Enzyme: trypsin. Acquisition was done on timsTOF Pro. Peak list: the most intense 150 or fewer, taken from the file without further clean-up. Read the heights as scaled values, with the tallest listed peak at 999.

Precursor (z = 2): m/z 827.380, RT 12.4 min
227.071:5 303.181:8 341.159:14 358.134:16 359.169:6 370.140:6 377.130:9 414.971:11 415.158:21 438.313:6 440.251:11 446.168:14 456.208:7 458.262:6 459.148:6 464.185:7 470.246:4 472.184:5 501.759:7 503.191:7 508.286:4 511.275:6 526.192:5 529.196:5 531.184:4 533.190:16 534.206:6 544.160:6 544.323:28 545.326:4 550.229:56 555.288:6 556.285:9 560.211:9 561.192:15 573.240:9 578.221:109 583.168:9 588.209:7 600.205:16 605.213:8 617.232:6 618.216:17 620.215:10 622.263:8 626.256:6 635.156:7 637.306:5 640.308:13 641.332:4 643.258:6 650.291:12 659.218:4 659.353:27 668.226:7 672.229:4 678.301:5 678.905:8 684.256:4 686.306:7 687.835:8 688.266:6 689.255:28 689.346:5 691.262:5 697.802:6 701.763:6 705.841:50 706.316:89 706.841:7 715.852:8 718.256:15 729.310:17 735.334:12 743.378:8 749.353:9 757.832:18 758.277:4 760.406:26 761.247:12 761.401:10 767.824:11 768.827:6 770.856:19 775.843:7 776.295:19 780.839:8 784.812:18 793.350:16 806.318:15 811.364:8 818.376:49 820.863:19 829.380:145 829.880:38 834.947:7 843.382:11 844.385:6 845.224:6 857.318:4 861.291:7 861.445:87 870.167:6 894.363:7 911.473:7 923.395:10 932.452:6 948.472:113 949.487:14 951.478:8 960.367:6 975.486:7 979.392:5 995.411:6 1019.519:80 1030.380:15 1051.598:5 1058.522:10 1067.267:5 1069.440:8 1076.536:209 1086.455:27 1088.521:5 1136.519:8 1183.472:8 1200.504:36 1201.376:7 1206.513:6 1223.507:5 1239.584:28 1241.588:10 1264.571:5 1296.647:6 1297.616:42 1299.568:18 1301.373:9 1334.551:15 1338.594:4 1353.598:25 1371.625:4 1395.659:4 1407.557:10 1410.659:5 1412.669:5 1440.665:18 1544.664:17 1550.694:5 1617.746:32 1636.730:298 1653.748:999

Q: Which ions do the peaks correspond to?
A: 303.181 = y(2) +QR, 544.323 = y(4) +LQ, 659.353 = y(5) +D, 760.406 = y(6) +T, 861.445 = y(7) +T, 948.472 = y(8) +S, 1019.519 = y(9) +A, 1076.536 = y(10) +G, 1239.584 = y(11) +Y, 1296.647 = y(12) +G, 1410.659 = y(13) +N, 705.841 = y(13)++, 358.134 = b(3) +NEN, 415.158 = b(4) +G, 578.221 = b(5) +Y, 894.363 = b(9), 995.411 = b(10) +T, 1223.507 = b(12) +DL, 641.332 = y(5)-H2O, 743.378 = y(6)-NH3, 1058.522 = y(10)-H2O, 640.308 = y(12)-NH3++, 227.071 = b(2)-NH3, 560.211 = b(5)-H2O, 561.192 = b(5)-NH3, 617.232 = b(6)-H2O, 618.216 = b(6)-NH3, 688.266 = b(7)-H2O, 689.255 = b(7)-NH3, 776.295 = b(8)-NH3, 1206.513 = b(12)-NH3, 1334.551 = b(13)-NH3, 550.229 = a(5), 818.376 = precursor-H2O++, 1653.748 = precursor, 545.326 = y(4) isotope

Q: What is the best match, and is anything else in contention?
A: NENGYGASTTDLQQR [very high, 99%]

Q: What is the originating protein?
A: Twitchin (AM587_10015214, A0A0W8D3X8), residues 609 to 623 (not unique: other genes encoding it, 1).